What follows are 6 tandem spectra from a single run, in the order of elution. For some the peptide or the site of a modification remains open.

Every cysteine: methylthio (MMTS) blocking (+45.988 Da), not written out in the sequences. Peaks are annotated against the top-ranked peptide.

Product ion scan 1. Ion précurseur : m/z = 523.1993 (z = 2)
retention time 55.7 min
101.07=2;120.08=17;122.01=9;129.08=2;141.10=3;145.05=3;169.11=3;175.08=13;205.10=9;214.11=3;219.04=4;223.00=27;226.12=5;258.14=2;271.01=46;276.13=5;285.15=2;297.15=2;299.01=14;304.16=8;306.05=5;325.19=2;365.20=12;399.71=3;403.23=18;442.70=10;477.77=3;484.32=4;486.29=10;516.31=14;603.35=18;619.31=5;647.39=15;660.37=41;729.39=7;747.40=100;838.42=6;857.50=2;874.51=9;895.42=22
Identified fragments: y2 +ER (304.16), y3 +V (403.23), y4 +L (516.31), y5 +S (603.35), y6 +G (660.37), y7 +S (747.40), y7-H2O (729.39), y7-H2O²⁺ (365.20), a1 (122.01), a2 (271.01), internal GSL (258.14)
Sequences that fit:
1. CCSGSLVER (confidence 0.98)

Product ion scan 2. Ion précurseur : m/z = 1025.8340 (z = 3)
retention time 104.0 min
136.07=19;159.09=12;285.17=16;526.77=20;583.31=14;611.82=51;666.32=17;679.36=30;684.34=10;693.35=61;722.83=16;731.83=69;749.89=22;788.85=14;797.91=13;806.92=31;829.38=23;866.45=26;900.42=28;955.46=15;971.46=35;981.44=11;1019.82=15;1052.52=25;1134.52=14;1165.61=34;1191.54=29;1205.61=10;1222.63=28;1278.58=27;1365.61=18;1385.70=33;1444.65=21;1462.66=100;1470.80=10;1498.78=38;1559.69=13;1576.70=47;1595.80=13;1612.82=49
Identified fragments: b2 +QR (285.17), b8 (866.45), b9 +W (1052.52), b9²⁺ (526.77), b10 +I (1165.61), b10²⁺ (583.31), b11 +G (1222.63), b11²⁺ (611.82), b11-NH3 (1205.61), imm Y (136.07), imm W (159.09)
Sequences that fit:
1. QRPGQGLEWIGMTHPNSGSTNYNQKFK (confidence 0.55)

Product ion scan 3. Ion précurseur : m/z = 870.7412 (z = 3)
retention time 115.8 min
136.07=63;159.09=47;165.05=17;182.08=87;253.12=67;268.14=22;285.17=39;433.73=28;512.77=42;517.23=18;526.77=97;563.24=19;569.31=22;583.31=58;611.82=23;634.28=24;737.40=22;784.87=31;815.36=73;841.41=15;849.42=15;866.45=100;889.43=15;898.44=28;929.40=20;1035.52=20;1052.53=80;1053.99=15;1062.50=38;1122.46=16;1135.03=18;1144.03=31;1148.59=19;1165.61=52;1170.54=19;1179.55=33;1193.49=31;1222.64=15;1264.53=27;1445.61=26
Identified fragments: b10 (1052.53), b10²⁺ (526.77), b12 +AV (1222.64), b12²⁺ (611.82), imm Y (136.07), imm W (159.09)
Sequences that fit:
1. TVATLWDGHAAVWHGYEVHGM[+15.9949]EK (confidence 0.30)

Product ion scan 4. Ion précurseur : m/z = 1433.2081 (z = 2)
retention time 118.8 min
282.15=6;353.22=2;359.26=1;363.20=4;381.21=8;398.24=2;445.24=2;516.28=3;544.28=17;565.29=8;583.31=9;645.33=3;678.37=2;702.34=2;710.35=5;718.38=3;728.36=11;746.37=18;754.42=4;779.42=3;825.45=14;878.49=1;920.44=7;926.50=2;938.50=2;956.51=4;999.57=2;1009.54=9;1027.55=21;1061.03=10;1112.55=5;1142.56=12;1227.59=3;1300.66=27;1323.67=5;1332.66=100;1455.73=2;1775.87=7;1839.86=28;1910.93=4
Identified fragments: y3 +LVK (359.26), y6 +LGC (678.37), y7 +T (779.42), y8 +V (878.49), y10 +SM[+15.9949] (1112.55), b6 (583.31), b7 +Y (746.37), b9 +PL (956.51), b10 +A (1027.55), b3-H2O (282.15), b7-H2O (728.36), b9-H2O (938.50), b10-H2O (1009.54), a7 (718.38), internal PPSV (381.21), internal YPLA (445.24), internal PPSVY (544.28)
Sequences that fit:
1. TTPPSVYPLAPGSAAQTNSM[+15.9949]VTLGCLVK (confidence 0.90)

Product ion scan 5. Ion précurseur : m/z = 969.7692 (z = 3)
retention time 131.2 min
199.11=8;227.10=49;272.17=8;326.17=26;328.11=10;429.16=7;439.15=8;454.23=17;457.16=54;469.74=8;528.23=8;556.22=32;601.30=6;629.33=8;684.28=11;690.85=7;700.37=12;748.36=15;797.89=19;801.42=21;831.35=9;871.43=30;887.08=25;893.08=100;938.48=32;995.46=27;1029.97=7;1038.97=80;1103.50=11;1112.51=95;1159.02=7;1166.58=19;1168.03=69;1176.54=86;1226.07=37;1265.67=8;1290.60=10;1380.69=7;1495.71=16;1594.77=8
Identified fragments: y11 (1166.58), y12 +V (1265.67), y13 +D (1380.69), y13²⁺ (690.85)
Sequences that fit:
1. GDTRSFSANVM[+15.9949]EESDVCTVPGGLAKM[+15.9949]K (confidence 0.35)

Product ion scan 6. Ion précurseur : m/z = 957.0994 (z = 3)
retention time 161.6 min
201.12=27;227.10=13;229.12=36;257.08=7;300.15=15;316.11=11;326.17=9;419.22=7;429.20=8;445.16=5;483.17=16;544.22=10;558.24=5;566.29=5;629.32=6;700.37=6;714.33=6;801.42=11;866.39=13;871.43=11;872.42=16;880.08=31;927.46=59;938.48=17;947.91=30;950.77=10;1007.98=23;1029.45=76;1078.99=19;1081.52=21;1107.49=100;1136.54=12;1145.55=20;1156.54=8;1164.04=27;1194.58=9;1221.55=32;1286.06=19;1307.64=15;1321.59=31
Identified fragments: y5 (419.22), y6 +F (566.29), y9 +PYT (927.46), b2 +VE (229.12), b3 +A (300.15), b4 +E (429.20), b5 +D (544.22), b10-H2O (1107.49), internal AED (316.11), internal EAED (445.16)
Sequences that fit:
1. VEAEDVGVYYCANLQELPYTFGGGTK (confidence 0.90)

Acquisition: Protease used: trypsin. Instrument | LTQ Orbitrap Elite.